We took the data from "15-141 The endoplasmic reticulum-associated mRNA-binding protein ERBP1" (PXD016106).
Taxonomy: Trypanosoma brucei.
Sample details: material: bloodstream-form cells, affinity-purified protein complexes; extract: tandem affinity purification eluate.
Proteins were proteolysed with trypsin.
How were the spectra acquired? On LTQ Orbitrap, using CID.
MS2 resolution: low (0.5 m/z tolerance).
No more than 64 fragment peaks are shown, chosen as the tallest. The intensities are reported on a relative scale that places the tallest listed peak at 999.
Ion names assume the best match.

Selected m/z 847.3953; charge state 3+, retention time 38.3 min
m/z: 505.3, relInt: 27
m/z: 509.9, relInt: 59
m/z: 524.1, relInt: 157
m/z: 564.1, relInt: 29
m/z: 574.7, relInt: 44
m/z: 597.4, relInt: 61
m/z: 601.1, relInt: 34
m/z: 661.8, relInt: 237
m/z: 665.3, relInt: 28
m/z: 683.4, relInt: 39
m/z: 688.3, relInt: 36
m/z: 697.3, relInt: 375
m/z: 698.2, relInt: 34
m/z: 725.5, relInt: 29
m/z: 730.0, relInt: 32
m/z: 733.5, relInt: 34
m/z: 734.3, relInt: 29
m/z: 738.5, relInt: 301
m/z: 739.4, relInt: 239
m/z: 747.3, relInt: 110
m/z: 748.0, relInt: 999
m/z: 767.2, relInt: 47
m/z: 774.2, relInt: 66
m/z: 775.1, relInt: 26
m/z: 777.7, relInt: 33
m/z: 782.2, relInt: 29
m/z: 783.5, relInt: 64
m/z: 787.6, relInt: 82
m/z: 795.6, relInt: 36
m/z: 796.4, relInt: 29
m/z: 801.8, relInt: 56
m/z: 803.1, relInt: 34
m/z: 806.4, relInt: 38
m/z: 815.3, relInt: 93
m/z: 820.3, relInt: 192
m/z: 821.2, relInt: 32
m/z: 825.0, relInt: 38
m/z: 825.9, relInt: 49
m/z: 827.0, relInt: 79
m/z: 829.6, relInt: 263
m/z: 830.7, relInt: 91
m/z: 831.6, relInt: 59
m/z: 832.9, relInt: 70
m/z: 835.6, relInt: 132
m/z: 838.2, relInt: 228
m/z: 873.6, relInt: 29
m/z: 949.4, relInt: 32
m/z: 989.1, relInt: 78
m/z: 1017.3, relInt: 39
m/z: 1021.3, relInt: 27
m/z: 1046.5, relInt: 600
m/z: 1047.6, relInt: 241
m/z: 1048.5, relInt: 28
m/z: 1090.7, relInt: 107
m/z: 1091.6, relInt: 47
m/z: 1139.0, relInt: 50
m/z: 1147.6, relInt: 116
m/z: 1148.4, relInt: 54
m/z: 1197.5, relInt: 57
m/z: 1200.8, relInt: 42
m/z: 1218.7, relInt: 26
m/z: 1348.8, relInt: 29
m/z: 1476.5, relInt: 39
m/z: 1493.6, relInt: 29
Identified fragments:
748.0  b13++
1046.5  y10+
697.3  b12++
1047.6  y10+ iso1
661.8  b11++
524.1  y10++
1147.6  y11+
1090.7  b20++
787.6  b14-H2O++
989.1  b18++
1197.5  b22++
1148.4  y11+ iso1
825.0  b15++
949.4  y9+
Peptide: SIEM(ox)HHEQ(deam)LAEATPGDNVGFNVK
Match probability: 80%
Observed mass: 2539.164 Da